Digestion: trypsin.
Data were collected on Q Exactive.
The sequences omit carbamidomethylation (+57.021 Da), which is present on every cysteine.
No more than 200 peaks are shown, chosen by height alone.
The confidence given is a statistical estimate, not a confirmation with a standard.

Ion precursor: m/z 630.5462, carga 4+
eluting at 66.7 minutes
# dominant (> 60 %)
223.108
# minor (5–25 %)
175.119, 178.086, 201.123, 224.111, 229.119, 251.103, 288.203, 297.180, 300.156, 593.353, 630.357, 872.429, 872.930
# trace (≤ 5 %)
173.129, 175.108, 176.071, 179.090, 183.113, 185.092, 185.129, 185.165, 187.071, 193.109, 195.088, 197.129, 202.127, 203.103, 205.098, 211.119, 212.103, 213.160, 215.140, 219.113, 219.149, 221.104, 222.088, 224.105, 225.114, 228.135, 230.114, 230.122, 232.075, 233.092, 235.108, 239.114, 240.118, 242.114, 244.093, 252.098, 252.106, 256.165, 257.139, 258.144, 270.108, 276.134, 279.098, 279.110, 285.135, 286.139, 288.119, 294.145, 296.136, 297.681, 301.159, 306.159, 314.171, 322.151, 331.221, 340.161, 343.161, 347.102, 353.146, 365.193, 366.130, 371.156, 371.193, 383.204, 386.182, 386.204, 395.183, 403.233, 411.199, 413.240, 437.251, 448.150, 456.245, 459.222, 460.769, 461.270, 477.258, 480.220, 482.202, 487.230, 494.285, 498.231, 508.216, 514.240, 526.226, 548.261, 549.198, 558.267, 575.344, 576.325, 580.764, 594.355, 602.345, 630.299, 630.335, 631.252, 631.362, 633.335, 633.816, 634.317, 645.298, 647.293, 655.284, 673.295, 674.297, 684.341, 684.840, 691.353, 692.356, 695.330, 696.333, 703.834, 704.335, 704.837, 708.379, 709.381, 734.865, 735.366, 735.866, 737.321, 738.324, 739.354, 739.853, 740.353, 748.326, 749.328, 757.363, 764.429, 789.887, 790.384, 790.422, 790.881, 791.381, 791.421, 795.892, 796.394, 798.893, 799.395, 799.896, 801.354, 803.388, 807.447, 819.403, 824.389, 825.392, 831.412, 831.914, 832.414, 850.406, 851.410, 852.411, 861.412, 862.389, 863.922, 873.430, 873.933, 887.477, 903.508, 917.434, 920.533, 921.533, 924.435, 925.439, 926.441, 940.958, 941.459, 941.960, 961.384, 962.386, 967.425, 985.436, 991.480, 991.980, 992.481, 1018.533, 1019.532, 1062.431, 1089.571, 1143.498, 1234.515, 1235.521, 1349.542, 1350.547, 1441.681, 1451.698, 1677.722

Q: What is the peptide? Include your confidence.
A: {"SYDATTHFQTTCADIVDVYRR": 0.99}

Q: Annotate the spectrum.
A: y1 (175.119), y2 (331.221), y3 (494.285), y4 (593.353), y4 2+ (297.180), y5 (708.379), y6 (807.447), y7 (920.533), y7 2+ (460.769), y10 2+ (633.816), y11 2+ (684.341), y12 2+ (734.865), y13 2+ (798.893), y14 2+ (872.429), y15 2+ (940.958), y16 2+ (991.480), b2 (251.103), b3 (366.130), b9 2+ (526.226), y3-NH3 (477.258), y4-H2O (575.344), y4-NH3 (576.325), y5-NH3 (691.353), y6-NH3 (790.422), y7-NH3 (903.508), y8-NH3 (1018.533), y9-NH3 (1089.571), y12-NH3 (1451.698), y13-H2O 2+ (789.887), y13-NH3 2+ (790.384), y14-NH3 2+ (863.922), b2-H2O (233.092), a2 (223.108), internal TT-CO (175.108), internal TT-H2O (185.092), internal IV-CO (185.165), internal DA (187.071), internal TT (203.103), internal TH-CO (211.119), internal QT-H2O (212.103), internal IV (213.160), internal TH-H2O (221.104), internal QT (230.114), internal CA (232.075), internal TH (239.114), internal HF-CO (257.139), internal DAT-H2O (270.108), internal FQ (276.134), internal YD (279.098), internal HF (285.135), internal DAT (288.119), internal VDV (314.171), internal TTH-H2O (322.151), internal TTH (340.161), internal CAD (347.102), internal THF (386.182), internal ATTH (411.199), internal TCAD (448.150), internal TTHF (487.230), internal THFQ (514.240), a2 iso1 (224.111), a2 iso2 (225.114), internal TH iso1 (240.118), b2 iso1 (252.106), internal HF-CO iso1 (258.144), internal HF iso1 (286.139), y4 2+ iso1 (297.681), y7 2+ iso1 (461.270), y4 iso1 (594.355), y10 2+ iso1 (634.317), y11 2+ iso1 (684.840), y5-NH3 iso1 (692.356), y5 iso1 (709.381), y12 2+ iso1 (735.366), y12 2+ iso2 (735.866), y13-NH3 2+ iso1 (790.881), y13-NH3 2+ iso2 (791.381), y6-NH3 iso1 (791.421), y13 2+ iso1 (799.395), y13 2+ iso2 (799.896), y14 2+ iso1 (872.930), y14 2+ iso2 (873.430), y14 2+ iso3 (873.933), y7 iso1 (921.533), y15 2+ iso1 (941.459), y15 2+ iso2 (941.960), y16 2+ iso1 (991.980), y16 2+ iso2 (992.481), y8-NH3 iso1 (1019.532)
Apparently also in the isolation window: DIALAFVQDNRPASCGR, 3+, precursor 630.65. Ions: b2 (229.119), b3 (300.156), b4 (413.240), y6 (647.293), y8 (917.434)